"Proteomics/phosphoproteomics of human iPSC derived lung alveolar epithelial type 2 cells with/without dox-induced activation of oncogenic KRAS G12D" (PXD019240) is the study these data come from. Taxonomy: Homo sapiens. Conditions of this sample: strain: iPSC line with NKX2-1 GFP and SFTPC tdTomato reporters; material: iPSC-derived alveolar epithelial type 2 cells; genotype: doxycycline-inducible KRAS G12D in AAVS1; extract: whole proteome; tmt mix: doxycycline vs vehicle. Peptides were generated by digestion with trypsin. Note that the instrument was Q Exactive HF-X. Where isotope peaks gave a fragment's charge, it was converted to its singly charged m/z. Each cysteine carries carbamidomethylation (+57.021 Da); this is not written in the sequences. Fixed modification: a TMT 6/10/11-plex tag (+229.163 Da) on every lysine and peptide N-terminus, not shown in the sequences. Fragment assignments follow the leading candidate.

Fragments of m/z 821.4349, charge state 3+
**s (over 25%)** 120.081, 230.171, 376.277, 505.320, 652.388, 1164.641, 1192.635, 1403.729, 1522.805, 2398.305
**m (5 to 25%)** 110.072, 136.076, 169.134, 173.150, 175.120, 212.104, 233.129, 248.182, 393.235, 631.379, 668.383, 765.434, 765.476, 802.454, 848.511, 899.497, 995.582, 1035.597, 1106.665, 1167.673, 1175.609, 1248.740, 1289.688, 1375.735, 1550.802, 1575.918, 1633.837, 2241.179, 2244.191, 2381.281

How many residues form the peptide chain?
17 residues.

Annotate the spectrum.
- 376.277: y1+
- 505.320: y2+
- 652.388: y3+
- 765.476: y4+
- 393.235: b1+
- 1192.635: b9+
- 1289.688: b10+
- 1403.729: b11+
- 1550.802: b12+
- 848.511: y5-CH4SO+
- 995.582: y6-CH4SO+
- 631.379: b3-NH3+
- 899.497: b7-NH3+
- 1175.609: b9-NH3+
- 1633.837: b13-CH4SO+
- 1164.641: a9+
- 1375.735: a11+
- 1522.805: a12+
- 212.104: int. PN
- 120.081: imm F
- 136.076: imm Y
- 230.171: tag ion

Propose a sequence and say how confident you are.
YVRPGGGFEPNFM(+15.99)LFEK
Conf.: firm, 99%

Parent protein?
Glutathione peroxidase 1 (GPX1, P07203), residues 98 to 114.

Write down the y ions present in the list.
y1, y2, y3 and y4.

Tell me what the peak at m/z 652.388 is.
That peak, m/z 652.388, is y3+: the last 3 residues (FEK), charge 1+.